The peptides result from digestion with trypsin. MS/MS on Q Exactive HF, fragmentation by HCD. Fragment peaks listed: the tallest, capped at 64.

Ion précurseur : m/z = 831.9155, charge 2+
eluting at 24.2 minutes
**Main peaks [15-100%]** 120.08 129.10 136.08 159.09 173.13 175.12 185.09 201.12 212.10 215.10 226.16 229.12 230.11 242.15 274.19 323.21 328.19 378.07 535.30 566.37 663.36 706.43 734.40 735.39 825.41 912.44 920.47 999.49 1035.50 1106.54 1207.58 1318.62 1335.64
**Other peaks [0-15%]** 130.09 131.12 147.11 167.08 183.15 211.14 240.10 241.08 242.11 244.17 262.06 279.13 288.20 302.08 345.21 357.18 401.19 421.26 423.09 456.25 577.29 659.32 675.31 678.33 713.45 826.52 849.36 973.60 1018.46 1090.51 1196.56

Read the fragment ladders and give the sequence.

The neutral mass of the precursor (m/z 831.9155, 2+) is 1661.816 Da.

Take water plus a proton (19.018) as the start and read the y series from the C-terminus:
y1 175.12: +156.10 = R
y2 274.19: +99.07 = V
y3 421.26: +147.07 = F
y4 535.30: +114.04 = N
y5 663.36: +128.06 = Q
y6 734.40: +71.04 = A
y7 920.47: +186.07 = W
y8 1035.50: +115.03 = D
y9 1106.54: +71.04 = A
y10 1207.58: +101.04 = T
y11 1335.64: +128.06 = Q
The whole peptide (MH+) lies 327.18 above the last y ion, matching residues left unassigned

The b series goes from the N-terminus, and its starting value is a proton (1.007):
b2 215.10: +214.09 = a gap, perhaps D + V
b3 328.19: +113.09 = L/I
b4 456.25: +128.06 = Q

Together the steps give [gap 214.09]LQTADWAQNFVR, with each open stretch written as its mass. I and L are not distinguished.

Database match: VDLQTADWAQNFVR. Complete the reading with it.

- VD: calculated 214.095, observed 214.09
The whole peptide comes to 1661.816 Da, against 1661.816 measured.

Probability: 99%
Ion assignments:
immonium F 120.08
immonium W 159.09
y(1) 175.12
int DL-CO 201.12
int QT-H2O 212.10
b(2) 215.10
int DL 229.12
int QT 230.11
int LQ 242.15
y(2) 274.19
b(3) 328.19
int DLQ 357.18
y(3) 421.26
b(4) 456.25
y(4) 535.30
y(11)-H2O^2 659.32
y(5) 663.36
y(6) 734.40
y(7) 920.47
y(8)-NH3 1018.46
y(8) 1035.50
y(9) 1106.54
y(10) 1207.58
y(11)-NH3 1318.62
y(11) 1335.64